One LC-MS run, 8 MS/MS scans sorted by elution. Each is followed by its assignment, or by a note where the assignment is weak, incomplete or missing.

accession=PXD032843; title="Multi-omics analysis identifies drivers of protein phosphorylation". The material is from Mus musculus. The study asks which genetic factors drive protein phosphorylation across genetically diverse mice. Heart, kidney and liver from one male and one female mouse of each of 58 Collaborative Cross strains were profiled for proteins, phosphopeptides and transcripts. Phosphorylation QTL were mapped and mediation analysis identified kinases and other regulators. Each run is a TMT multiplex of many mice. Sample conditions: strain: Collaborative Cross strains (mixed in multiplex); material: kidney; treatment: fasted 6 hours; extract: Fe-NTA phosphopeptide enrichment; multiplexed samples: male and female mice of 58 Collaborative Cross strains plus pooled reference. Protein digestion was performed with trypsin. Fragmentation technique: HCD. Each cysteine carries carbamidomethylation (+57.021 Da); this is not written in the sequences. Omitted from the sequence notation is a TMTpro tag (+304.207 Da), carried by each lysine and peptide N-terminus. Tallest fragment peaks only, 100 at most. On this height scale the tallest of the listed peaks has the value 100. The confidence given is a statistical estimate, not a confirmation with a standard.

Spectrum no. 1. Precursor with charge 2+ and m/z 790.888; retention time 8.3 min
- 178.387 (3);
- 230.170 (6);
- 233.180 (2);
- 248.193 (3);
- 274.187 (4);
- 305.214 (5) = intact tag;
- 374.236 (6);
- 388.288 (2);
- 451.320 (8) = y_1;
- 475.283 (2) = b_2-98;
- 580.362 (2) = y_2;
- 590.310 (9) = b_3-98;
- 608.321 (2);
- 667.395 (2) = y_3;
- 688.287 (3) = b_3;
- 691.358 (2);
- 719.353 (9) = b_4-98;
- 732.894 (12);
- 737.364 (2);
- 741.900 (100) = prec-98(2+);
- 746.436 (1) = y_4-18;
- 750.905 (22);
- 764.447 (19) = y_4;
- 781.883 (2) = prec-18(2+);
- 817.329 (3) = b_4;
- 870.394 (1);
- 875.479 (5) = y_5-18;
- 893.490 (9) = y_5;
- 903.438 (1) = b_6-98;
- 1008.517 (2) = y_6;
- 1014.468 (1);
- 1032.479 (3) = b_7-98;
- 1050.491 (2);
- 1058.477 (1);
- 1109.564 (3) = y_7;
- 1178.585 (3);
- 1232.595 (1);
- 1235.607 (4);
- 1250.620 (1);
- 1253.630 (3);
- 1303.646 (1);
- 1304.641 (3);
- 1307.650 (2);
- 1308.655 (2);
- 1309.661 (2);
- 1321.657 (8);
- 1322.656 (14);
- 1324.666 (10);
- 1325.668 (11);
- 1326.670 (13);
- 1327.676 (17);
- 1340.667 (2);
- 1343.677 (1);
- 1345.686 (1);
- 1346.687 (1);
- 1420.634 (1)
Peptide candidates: {"S[Phospho]TDEPSEK": "very high, 98%"}
Modifications: phosphorylation on S1 | Protein: Fructose-1,6-bisphosphatase 1 (Fbp1, Q9QXD6) | Location: 144-151 | Protein's organism: Mus musculus

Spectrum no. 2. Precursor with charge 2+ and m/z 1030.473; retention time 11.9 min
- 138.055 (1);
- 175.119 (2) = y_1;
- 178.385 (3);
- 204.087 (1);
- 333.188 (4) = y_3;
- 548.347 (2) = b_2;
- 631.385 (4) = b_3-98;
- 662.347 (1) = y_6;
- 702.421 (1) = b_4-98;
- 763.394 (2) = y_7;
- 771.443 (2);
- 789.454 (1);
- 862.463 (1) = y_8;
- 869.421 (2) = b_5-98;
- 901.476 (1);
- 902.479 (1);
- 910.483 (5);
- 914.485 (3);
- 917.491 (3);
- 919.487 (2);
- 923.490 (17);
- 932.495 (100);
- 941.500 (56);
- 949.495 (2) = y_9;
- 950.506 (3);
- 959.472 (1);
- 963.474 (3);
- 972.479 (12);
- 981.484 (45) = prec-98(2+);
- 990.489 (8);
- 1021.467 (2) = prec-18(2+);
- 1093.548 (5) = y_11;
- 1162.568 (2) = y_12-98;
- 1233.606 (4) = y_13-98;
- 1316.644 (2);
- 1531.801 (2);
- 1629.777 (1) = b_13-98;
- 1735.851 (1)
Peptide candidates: {"SRT[Phospho]AS[Phospho]GSSVTSLEGTR": "low, 60%", "S[Phospho]RTAS[Phospho]GSSVTSLEGTR": "very low, 20%", "SRT[Phospho]ASGS[Phospho]SVTSLEGTR": "very low, 10%"}
Same sequence; the site is what is uncertain.
Protein: Protein NDRG1 (Ndrg1, Q62433) | Location: 326-341 | Protein's organism: Mus musculus

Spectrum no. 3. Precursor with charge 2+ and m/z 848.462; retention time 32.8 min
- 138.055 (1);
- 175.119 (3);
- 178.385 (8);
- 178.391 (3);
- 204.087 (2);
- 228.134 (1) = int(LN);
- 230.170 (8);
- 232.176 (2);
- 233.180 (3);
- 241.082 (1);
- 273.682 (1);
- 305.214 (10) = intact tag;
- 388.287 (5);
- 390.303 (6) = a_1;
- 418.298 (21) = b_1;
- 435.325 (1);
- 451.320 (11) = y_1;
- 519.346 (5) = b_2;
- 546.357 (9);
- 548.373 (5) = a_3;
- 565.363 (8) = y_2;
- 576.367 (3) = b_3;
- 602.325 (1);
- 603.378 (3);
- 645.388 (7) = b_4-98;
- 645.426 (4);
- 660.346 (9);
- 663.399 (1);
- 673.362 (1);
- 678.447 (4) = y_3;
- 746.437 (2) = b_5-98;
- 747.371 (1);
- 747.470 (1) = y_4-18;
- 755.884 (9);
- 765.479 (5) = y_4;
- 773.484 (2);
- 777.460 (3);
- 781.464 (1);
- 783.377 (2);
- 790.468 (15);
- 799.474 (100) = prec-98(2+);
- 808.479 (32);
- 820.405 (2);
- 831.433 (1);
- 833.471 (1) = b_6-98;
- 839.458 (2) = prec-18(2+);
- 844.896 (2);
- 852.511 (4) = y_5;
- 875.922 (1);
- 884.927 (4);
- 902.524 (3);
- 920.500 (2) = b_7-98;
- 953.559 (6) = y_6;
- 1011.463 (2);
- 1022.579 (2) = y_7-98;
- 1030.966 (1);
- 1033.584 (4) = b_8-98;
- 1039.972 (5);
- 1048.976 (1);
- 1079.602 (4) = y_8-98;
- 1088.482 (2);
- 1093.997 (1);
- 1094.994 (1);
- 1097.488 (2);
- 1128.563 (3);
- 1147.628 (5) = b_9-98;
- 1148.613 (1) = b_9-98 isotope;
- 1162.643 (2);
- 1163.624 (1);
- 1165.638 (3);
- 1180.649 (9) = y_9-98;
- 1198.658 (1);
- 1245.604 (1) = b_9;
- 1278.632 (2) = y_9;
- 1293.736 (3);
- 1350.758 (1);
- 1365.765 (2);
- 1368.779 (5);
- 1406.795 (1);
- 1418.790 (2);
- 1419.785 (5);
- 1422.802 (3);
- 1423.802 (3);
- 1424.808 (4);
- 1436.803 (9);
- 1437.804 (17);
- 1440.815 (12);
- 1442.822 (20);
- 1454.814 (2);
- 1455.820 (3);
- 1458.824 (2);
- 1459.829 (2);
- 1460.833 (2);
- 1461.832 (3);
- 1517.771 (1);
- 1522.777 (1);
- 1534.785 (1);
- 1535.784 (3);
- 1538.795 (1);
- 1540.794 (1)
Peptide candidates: {"LTGS[Phospho]TSSLNK": "high, 85%", "LTGST[Phospho]SSLNK": "very low, 10%"}
Same sequence; the site is what is uncertain.
Modifications: phosphorylation on S4 | Protein: Exocyst complex component 1 (Exoc1, Q8R3S6) | Location: 467-476 | Protein's organism: Mus musculus

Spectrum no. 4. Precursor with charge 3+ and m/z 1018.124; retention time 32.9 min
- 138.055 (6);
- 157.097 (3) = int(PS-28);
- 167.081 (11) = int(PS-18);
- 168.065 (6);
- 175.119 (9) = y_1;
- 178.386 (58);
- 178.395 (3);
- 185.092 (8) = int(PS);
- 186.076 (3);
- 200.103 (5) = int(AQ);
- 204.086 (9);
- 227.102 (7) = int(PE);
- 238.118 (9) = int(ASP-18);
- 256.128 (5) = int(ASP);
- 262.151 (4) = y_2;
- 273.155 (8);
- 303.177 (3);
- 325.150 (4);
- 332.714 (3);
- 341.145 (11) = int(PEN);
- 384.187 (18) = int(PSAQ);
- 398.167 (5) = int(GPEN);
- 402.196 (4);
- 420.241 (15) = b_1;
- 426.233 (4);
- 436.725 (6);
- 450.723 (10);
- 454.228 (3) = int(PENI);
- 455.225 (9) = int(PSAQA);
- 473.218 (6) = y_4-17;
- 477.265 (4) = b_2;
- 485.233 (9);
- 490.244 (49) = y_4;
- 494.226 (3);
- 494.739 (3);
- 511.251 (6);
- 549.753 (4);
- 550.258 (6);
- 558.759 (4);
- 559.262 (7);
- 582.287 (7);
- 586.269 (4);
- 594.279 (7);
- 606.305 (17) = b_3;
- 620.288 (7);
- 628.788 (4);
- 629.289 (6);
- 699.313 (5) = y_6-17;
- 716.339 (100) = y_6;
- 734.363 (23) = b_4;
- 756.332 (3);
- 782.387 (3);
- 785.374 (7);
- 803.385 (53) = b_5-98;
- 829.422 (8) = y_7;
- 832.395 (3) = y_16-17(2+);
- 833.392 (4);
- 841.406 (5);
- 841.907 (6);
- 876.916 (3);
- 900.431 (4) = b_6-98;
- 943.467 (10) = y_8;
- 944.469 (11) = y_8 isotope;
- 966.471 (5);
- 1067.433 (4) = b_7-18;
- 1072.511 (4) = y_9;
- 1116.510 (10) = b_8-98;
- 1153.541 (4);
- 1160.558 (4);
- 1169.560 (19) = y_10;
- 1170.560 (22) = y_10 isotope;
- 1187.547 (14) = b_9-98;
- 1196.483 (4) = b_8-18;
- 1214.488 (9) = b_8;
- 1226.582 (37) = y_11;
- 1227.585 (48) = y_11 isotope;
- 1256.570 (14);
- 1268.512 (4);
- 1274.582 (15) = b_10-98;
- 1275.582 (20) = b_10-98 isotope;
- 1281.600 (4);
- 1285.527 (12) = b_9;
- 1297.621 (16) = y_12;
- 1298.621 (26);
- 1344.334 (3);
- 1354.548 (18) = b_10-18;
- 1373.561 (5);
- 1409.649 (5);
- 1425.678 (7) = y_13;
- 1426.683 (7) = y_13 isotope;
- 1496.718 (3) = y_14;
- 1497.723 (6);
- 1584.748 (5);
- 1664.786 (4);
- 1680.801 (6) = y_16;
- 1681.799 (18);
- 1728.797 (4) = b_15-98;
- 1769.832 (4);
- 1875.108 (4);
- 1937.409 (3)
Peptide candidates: {"DGEQS[Phospho]PSEASPSAQAGPENIPEPMSR": "very high, 99%"}
Modifications: phosphorylation on S5 | Protein: Trafficking protein particle complex subunit 12 (Trappc12, Q8K2L8) | Location: 6-31 | Protein's organism: Mus musculus

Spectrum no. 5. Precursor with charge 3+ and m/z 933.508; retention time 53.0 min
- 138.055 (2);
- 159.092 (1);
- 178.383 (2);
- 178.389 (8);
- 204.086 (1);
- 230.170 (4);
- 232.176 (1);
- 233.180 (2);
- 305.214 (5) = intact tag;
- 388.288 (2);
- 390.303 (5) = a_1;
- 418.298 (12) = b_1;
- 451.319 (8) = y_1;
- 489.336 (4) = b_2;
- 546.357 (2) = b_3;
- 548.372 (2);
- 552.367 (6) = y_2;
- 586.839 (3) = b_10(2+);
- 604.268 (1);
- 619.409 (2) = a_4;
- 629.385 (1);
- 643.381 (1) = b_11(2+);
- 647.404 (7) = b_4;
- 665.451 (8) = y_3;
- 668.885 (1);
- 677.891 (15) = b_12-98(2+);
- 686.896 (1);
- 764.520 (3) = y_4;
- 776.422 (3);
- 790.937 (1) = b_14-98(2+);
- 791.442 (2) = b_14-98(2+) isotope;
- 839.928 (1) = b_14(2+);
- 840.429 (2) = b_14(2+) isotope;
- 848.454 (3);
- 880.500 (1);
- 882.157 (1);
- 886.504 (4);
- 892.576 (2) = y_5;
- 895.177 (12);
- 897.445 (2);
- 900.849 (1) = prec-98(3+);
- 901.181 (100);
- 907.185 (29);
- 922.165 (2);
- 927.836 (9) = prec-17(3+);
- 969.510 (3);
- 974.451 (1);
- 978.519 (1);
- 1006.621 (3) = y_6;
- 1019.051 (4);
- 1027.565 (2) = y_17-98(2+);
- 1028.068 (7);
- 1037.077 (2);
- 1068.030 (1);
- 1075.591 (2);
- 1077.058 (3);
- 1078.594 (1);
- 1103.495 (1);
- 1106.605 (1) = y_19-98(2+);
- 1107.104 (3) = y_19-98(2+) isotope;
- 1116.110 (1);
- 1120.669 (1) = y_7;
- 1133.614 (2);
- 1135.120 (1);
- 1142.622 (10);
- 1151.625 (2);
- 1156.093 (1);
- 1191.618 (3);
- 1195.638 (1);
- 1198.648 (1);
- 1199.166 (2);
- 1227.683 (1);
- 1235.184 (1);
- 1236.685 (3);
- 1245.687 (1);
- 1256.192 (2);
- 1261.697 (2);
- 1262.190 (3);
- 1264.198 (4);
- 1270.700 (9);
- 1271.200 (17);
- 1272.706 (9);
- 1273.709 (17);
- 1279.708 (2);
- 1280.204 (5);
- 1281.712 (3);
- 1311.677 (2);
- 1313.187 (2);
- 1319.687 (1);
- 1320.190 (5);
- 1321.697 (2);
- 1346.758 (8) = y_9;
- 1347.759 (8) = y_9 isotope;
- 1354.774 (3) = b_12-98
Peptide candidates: {"IAGTPGTGGRLS[Phospho]PENNQVLTK": "very high, 98%"}
Modifications: phosphorylation on S12 | Protein: Transcription initiation factor TFIID subunit 12 (Taf12, Q8VE65) | Location: 40-60 | Protein's organism: Mus musculus

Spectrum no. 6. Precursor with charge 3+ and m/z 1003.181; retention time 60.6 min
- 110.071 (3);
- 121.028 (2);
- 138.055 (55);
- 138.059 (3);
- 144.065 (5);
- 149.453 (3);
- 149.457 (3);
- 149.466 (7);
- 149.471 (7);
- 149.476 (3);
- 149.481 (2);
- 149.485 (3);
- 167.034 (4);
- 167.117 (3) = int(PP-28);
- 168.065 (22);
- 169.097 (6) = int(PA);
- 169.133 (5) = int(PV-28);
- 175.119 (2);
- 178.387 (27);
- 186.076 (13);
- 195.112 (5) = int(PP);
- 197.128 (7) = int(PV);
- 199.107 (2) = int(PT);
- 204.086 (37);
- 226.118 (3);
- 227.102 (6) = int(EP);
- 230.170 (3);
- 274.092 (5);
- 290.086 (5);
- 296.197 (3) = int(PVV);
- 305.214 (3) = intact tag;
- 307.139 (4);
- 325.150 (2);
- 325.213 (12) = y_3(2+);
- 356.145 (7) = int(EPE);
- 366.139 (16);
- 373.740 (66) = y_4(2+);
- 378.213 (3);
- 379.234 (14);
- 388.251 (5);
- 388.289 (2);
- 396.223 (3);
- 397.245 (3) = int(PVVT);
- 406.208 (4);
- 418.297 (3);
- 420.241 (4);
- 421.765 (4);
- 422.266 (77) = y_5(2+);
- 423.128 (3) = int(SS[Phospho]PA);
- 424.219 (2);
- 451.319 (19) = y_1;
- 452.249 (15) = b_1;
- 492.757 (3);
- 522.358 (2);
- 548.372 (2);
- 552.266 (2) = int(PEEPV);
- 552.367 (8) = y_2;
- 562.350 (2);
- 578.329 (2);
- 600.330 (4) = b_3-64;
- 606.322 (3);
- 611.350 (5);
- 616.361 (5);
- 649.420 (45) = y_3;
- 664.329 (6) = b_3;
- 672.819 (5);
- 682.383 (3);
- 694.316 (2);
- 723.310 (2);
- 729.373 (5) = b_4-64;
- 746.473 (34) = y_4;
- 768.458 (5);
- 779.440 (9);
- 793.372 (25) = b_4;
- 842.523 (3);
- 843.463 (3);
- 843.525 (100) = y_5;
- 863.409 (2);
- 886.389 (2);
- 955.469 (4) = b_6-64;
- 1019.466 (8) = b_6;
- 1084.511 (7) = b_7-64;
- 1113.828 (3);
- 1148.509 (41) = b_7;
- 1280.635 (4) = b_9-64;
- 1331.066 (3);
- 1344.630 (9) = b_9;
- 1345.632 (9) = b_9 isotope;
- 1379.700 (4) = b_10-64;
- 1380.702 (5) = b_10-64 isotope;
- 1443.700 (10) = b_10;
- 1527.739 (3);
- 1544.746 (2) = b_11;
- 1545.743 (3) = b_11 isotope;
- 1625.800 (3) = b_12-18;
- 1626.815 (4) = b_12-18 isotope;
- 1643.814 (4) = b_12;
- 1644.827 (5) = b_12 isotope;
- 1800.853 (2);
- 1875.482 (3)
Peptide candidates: {"M[Oxidation]PDEPEEPVVTVSS[Phospho]PAVPPPTK": "moderate, 80%", "M[Oxidation]PDEPEEPVVTVS[Phospho]SPAVPPPTK": "very low, 20%"}
Same sequence; the site is what is uncertain.
Protein: Bromodomain-containing protein 4 (Brd4, Q9ESU6) | Location: 458-479 | Protein's organism: Mus musculus

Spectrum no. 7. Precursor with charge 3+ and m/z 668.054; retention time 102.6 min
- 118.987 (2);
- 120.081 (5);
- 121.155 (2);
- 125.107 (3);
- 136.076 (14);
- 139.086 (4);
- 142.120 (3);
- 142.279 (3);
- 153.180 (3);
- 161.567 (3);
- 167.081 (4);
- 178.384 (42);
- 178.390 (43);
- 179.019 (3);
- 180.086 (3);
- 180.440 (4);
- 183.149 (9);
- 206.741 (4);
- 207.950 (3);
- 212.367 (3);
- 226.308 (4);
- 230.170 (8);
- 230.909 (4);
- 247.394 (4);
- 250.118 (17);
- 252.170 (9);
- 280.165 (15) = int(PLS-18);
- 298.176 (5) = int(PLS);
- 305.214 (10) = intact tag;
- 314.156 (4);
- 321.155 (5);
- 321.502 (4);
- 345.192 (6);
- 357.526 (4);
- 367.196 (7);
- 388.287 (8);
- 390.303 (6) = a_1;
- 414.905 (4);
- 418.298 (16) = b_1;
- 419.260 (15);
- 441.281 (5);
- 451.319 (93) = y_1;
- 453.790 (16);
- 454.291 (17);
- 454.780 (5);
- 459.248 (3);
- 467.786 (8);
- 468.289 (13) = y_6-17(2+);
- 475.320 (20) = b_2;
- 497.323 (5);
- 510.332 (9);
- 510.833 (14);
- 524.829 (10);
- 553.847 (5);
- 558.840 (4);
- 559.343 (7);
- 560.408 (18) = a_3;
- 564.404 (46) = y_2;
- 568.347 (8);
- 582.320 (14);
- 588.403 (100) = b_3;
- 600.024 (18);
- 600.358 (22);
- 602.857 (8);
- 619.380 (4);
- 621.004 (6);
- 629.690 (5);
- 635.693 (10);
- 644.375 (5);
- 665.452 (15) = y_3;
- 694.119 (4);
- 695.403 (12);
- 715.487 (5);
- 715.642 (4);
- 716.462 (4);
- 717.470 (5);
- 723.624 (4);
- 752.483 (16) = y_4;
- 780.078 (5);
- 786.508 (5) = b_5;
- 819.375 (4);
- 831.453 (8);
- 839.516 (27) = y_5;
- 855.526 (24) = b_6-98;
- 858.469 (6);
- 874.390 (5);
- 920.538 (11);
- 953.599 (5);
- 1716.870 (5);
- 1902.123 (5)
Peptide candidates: {"LGLPTS[Phospho]PLSSTLK": "very high, 98%"}
Modifications: phosphorylation on S6 | Protein: Centrosomal protein of 135 kDa (Cep135, Q6P5D4) | Location: 1117-1129 | Protein's organism: Mus musculus

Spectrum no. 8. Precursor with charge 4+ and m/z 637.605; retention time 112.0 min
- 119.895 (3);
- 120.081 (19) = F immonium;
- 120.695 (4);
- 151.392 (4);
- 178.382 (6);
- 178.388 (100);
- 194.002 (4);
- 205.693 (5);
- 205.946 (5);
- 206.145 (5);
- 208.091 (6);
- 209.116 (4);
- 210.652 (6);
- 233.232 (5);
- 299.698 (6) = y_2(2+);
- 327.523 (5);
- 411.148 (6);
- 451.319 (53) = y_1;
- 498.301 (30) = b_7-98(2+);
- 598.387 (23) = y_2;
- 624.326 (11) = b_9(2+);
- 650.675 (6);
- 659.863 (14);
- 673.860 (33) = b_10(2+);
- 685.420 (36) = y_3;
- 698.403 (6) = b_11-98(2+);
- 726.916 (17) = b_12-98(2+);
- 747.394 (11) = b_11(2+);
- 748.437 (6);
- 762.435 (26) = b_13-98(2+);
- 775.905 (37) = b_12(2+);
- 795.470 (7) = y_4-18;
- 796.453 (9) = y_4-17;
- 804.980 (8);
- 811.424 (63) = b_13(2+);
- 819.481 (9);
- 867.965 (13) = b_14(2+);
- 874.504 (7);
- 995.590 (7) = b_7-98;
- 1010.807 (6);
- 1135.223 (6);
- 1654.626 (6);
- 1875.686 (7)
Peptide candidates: {"ALRPPS[Phospho]SPGVFGALQSFK": "high, 95%"}
Modifications: phosphorylation on S6 | Protein: Lysine-specific demethylase PHF2 (Phf2, Q9WTU0) | Location: 645-662 | Protein's organism: Mus musculus